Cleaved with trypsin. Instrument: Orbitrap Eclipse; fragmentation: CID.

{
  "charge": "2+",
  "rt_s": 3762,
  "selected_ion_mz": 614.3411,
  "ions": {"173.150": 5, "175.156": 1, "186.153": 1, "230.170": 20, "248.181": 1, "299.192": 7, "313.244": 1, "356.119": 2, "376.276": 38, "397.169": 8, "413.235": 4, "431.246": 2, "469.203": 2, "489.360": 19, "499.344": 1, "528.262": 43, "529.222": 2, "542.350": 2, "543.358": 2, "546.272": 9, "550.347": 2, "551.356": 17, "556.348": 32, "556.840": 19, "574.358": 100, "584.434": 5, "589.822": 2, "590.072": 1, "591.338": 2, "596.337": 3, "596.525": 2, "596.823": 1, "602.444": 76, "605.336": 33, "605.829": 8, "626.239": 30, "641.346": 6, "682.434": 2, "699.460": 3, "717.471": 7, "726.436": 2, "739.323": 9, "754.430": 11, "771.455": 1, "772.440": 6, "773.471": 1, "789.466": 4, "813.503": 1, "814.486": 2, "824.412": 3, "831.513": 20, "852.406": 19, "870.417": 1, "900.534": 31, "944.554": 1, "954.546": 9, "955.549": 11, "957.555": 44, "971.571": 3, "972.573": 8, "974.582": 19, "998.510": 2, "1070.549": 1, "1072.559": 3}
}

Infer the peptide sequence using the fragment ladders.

With m/z 614.3411 and charge 2+, the precursor has a neutral mass of 1226.668 Da.

From a start of water plus a proton (19.018), the y ions read from the C-terminal end:
y1 376.276: +357.258 = K(+229.16)
y2 489.360: +113.084 = L/I
y3 602.444: +113.084 = L/I
y4 717.471: +115.027 = D
y? 831.513: +114.042 = perhaps N, or G + G
MH+ - last y ion: 396.16 = S(+79.97) with the terminal +229.16

Start at 1.007 (a proton) and follow the b series from the N-terminus:
b1 397.169: +396.162 = S(+79.97) with the terminal +229.16
b? 626.239: +229.070 = tentatively D + N, order unknown
b? 739.323: +113.084 = L/I
b? 852.406: +113.083 = L/I
Delta (MH+ - H2O - last b): 357.26 = K(+229.16)

Reading, N- to C-terminus: (tmt)-S(ph)(114.042 Da)DLLK(tmt) (unresolved stretches are given as masses). L stands for leucine or isoleucine, which have the same mass.

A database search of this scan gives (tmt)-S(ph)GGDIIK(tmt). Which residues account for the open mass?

Gap 114.042 -> GG (114.043)
The whole peptide comes to 1226.668 Da, against 1226.668 measured.

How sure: 99%
Peak labels: 376.276: y1; 489.360: y2; 602.444: y3; 717.471: y4; 831.513: y6; 397.169: b1; 626.239: b4; 739.323: b5; 852.406: b6; 584.434: y3-H2O; 699.460: y4-H2O; 813.503: y6-H2O; 814.486: y6-NH3; 413.235: b3-H3PO4; 528.262: b4-H3PO4; 641.346: b5-H3PO4; 754.430: b6-H3PO4; 824.412: a6; 605.336: prec-H2O++; 605.829: prec-NH3++; 230.170: whole tag